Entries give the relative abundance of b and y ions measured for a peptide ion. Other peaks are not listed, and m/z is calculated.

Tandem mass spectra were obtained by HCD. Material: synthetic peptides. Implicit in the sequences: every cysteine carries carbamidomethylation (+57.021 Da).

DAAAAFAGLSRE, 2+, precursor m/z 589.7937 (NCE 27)
148.060	4	y1
187.071	49	b2
258.108	96	b3
304.162	8	y2
329.146	68	b4
390.206	5	y7++
391.194	21	y3
400.183	50	b5
425.725	2	y8++
461.243	2	y9++
496.762	3	y10++
504.278	11	y4
547.251	20	b6
561.299	88	y5
618.288	10	b7
632.336	85	y6
675.310	3	b8
779.405	100	y7
788.394	2	b9
850.442	77	y8
921.479	40	y9
992.516	11	y10
1031.527	3	b11

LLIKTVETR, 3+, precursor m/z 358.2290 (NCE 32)
175.119	11	y1
227.175	7	b2
276.167	34	y2
367.214	16	y6++
405.209	13	y3
423.756	2	y7++
480.298	2	y8++
504.278	23	y4
605.325	100	y5
733.420	45	y6
846.504	4	y7

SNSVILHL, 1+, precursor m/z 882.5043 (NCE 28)
269.161	100	y2
289.114	8	b3
382.245	55	y3
388.183	28	b4
495.329	16	y4
501.267	37	b5
614.351	15	b6
751.410	68	b7

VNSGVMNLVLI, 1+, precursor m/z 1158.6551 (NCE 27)
358.172	20	b4
457.241	14	b5
588.281	20	b6
702.324	16	b7
815.408	100	b8
914.476	50	b9
1027.560	22	b10

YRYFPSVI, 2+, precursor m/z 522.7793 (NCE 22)
132.102	63	y1
231.170	18	y2
364.182	5	b5++
407.698	12	b6++
415.255	16	y4
457.232	22	b7++
630.303	28	b4
814.388	70	b6
913.457	100	b7

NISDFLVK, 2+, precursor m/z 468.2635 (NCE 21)
147.113	4	y1
228.134	24	b2
246.181	3	y2
359.265	1	y3
411.242	3	y7++
506.334	3	y4
621.361	4	y5
708.393	100	y6
821.477	2	y7

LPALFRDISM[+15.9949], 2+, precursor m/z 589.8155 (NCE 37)
166.053	33	y1
211.144	25	b2
253.085	31	y2
282.181	38	b3
395.265	3	b4
407.235	6	b7++
449.229	2	y7++
533.273	34	y9++
637.297	13	y5
784.366	58	y6
813.462	33	b7
897.450	70	y7
926.546	5	b8
968.487	100	y8
1013.578	3	b9
1065.540	26	y9

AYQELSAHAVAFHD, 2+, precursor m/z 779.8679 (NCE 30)
235.108	47	b2
271.104	100	y2
363.166	43	b3
418.172	25	y3
477.725	5	y9++
486.233	4	b9++
489.209	44	y4
492.209	45	b4
534.267	16	y10++
588.278	27	y5
598.788	14	y11++
605.293	14	b5
644.820	6	b12++
659.315	29	y6
662.818	46	y12++
692.325	11	b6
713.349	11	b13++
744.349	29	y13++
796.374	47	y7
867.411	40	y8
900.421	15	b8
954.443	82	y9
971.458	21	b9
1067.527	37	y10
1070.526	25	b10
1141.564	27	b11
1196.569	37	y11
1288.632	38	b12
1324.628	11	y12

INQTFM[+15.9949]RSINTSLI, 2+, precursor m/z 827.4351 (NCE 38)
132.102	18	y1
228.134	100	b2
245.186	51	y2
356.193	38	b3
457.241	14	b4
497.742	11	b8++
611.306	8	b10++
661.830	6	b11++
903.526	19	y8
907.445	9	b7
994.477	46	b8
1107.562	29	b9
1197.630	8	y10
1221.604	11	b10
1298.677	11	y11
1409.684	7	b12